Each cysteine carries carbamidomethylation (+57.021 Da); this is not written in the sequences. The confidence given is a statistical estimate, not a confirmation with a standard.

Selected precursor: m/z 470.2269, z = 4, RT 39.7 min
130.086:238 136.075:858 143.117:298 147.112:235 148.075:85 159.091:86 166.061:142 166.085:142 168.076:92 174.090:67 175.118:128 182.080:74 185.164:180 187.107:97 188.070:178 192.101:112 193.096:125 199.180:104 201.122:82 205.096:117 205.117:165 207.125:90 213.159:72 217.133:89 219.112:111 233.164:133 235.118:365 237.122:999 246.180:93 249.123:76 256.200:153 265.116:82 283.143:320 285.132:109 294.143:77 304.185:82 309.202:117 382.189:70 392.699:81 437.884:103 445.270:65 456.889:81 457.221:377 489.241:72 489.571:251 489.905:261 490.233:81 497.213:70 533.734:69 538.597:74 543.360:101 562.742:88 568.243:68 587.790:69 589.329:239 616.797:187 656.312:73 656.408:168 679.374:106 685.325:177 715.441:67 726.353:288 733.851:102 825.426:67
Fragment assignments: none made
Proposed peptide: unidentified
Precursor neutral mass: 1876.878 Da

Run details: Sample conditions: material: lung. Proteolysis was carried out with trypsin. The technique used to fragment the peptides was HCD.